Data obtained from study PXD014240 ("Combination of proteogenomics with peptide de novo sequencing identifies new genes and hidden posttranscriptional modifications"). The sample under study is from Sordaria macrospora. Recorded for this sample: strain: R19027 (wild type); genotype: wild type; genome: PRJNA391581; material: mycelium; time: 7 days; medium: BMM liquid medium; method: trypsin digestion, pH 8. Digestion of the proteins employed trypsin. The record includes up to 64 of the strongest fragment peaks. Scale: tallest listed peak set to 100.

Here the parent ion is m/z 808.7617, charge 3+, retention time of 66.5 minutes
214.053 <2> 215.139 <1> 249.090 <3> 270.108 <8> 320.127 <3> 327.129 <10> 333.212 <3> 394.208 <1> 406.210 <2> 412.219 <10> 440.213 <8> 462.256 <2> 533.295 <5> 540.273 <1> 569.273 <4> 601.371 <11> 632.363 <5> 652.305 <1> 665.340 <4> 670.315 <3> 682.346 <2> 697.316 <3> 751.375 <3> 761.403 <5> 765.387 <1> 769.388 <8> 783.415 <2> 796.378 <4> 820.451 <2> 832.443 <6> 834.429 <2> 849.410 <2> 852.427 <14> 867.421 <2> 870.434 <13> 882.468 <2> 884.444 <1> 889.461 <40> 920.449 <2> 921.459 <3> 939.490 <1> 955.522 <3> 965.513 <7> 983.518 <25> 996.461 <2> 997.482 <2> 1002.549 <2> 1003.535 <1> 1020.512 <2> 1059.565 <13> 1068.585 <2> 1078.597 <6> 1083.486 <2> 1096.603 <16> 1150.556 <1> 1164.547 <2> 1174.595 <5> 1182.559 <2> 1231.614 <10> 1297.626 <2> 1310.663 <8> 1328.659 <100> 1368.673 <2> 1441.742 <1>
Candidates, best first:
1. YGGKYTVTLIPGDGIGAEVAESVK: 99%
PTMs: none; Elemental formula: C109H174N26O36; Theoretical neutral mass: 2423.2584 Da; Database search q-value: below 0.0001; Precursor neutral mass: 2423.263 Da; Order taken from the database: Y1-K4, S22-K24
Peak assignments:
- y3, 333.212
- y4, 462.256
- y5, 533.295
- y6, 632.363
- y7, 761.403
- y8, 832.443
- y9, 889.461
- y10, 1002.549
- y11, 1059.565
- y12, 1174.595
- y13, 1231.614
- y14, 1328.659
- y15, 1441.742
- b4, 406.210
- b5, 569.273
- b6, 670.315
- b7, 769.388
- b8, 870.434
- b9, 983.518
- b10, 1096.603
- y14-18, 1310.663
- b6-18, 652.305
- b7-18, 751.375
- b8-18, 852.427
- b9-18, 965.513
- b10-18, 1078.597
- a9, 955.522
- internal-TL, 215.139
- internal-PGD, 270.108
- internal-PGDG, 327.129
- internal-PGDGI, 440.213